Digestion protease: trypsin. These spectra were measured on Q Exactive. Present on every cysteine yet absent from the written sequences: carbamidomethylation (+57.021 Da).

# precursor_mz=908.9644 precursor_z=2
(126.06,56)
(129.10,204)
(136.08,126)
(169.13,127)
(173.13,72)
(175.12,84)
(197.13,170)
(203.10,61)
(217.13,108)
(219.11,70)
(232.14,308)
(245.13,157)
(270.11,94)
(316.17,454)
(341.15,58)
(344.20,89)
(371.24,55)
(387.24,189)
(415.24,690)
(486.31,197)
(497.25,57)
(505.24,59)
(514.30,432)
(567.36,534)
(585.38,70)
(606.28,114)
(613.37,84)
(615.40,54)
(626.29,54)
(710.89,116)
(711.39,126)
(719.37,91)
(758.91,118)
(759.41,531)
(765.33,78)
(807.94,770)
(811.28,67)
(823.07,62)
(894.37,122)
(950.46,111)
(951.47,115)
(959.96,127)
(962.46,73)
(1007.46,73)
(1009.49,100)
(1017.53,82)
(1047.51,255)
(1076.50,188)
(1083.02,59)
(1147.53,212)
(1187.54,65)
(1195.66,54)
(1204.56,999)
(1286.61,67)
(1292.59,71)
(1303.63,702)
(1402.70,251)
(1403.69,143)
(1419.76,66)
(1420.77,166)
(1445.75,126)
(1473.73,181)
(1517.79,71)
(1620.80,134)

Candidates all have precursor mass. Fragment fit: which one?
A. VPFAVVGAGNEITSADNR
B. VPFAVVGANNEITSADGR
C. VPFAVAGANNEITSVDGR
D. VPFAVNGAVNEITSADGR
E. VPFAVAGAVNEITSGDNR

It is B, VPFAVVGANNEITSADGR. Matched fragment ions of the b and y series: 13 for A, 18 for B, 10 for C, 14 for D and 9 for E.

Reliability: confident, 99%
Assignments:
169.13 a2
175.12 y1
197.13 b2
217.13 int(PF-CO)
219.11 int(FA)
232.14 y2
245.13 int(PF)
316.17 int(PFA)
344.20 b3
387.24 a4
415.24 b4
486.31 a5
505.24 y5
514.30 b5
585.38 a6
606.28 y6
613.37 b6
719.37 y7
962.46 y9
1076.50 y10
1147.53 y11
1204.56 y12
1286.61 y13-NH3
1303.63 y13
1402.70 y14
1473.73 y15
1620.80 y16